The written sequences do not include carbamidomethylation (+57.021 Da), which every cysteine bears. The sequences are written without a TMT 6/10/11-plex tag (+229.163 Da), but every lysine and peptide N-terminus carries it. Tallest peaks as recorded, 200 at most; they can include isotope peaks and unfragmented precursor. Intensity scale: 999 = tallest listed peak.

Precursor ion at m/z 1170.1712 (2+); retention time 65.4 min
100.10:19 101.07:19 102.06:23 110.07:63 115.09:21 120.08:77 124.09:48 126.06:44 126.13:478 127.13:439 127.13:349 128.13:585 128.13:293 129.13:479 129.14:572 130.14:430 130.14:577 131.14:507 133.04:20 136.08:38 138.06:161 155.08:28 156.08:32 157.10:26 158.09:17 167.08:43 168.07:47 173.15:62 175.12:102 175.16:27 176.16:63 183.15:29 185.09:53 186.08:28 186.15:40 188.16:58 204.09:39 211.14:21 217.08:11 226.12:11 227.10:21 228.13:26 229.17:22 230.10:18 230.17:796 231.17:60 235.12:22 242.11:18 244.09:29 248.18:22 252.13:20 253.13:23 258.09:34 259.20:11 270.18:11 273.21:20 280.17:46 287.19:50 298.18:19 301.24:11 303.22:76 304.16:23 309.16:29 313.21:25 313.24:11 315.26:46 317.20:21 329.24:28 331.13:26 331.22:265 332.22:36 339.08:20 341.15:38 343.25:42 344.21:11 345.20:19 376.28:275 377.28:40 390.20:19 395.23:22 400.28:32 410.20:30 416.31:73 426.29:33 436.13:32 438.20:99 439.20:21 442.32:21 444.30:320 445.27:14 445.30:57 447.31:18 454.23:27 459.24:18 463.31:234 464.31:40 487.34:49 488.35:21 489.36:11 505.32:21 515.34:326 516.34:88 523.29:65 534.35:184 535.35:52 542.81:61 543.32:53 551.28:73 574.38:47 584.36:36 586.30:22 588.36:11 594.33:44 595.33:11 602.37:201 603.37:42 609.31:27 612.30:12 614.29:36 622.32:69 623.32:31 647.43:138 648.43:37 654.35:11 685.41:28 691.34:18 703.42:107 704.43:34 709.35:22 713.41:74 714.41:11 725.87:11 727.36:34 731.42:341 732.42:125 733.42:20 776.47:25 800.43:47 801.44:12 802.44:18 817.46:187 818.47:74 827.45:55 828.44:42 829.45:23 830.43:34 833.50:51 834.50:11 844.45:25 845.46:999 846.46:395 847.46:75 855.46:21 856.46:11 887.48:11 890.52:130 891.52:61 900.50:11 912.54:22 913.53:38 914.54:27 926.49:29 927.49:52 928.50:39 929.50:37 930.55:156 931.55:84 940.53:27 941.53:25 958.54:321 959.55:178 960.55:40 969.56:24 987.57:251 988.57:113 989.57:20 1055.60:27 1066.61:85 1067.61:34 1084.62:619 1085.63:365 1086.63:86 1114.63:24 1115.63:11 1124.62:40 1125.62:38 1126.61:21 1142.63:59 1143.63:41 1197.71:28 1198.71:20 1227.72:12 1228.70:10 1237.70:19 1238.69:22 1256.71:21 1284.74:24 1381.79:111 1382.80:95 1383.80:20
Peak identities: b6 845.46; intact tag 230.17; y9 1084.62; tag reporter 128.13; tag reporter 130.14; tag reporter 129.14; tag reporter 131.14; tag reporter 129.13; tag reporter 126.13; tag reporter 127.13; tag reporter 130.14; b6 iso1 846.46; y9 iso1 1085.63; tag reporter 127.13; b5 731.42; b3 515.34; b7 958.54; b2 444.30; tag reporter 128.13; y1 376.28; b1 331.22; y8 987.57; y2 463.31; b4 602.37; a6 817.46; y3 534.35; b7 iso1 959.55; a7 930.55; y4 647.43; y7 890.52; b5 iso1 732.42; y8 iso1 988.57; y12 1381.79; a5 703.42; PPGGE internal 438.20; y12 iso1 1382.80; b3 iso1 516.34; y9 iso2 1086.63; y9-H2O 1066.61; a7 iso1 931.55; a1 303.22; b6 iso2 847.46; b5-H2O 713.41; a6 iso1 818.47; PPGGEL internal 551.28; a2 416.31; y9++ 542.81; y7 iso1 891.52; intact tag iso1 231.17; b9 1142.63; b2 iso1 445.30; b6-H2O 827.45; PS internal 185.09; y9++ iso1 543.32; y3 iso1 535.35; y6 833.50; a3 487.34; a4 574.38; IPS-H2O internal 280.17; PS-H2O internal 167.08; b6-NH3 828.44; b4 iso1 603.37; b9 iso1 1143.63; y1 iso1 377.28; b7 iso2 960.55; y2 iso1 464.31; b9-H2O 1124.62; PGGE internal 341.15; b9-H2O iso1 1125.62; y4 iso1 648.43; b1 iso1 332.22; b4-H2O 584.36; a5 iso1 704.43; y9-H2O iso1 1067.61; b2-H2O 426.29; EN internal 244.09; PPGG internal 309.16; IP-CO internal 183.15; PG internal 155.08; y10 1197.71; b7-H2O 940.53; b8 1055.60; ENIP internal 454.23; PS-CO internal 157.10; SEN internal 331.13; NI internal 228.13; b7-H2O iso1 941.53; y5 776.47; y11 1284.74; a9 1114.63; y8-H2O 969.56; Imm-E 102.06; PSLP internal 395.23; b10-NH3 1238.69; a3 iso1 488.35; IP internal 211.14; PPGGE internal iso1 439.20; b5 iso2 733.42; y12 iso2 1383.80; PPG internal 252.13; y10 iso1 1198.71; y8 iso2 989.57; IPS internal 298.18; b10-H2O 1237.70; SE internal 217.08; b5-H2O iso1 714.41; y6 iso1 834.50; a9 iso1 1115.63
Peptide call: TLASENIPSLPPGGELASK (99%)
Modifications: only the fixed ones | Calculated mass: 2338.3150 Da | Mass error: +5.5 ppm | Bond coverage: 18 of 18 | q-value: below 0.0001 | Species: Mus musculus | Neutral mass: 2338.328 Da | Residues whose order the peaks leave open: none

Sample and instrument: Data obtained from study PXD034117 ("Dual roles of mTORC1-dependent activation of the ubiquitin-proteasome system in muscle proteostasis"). Derived from Mus musculus. Sample conditions: material: skeletal muscle. The proteins had been digested by trypsin. The instrument in this experiment was Q Exactive HF.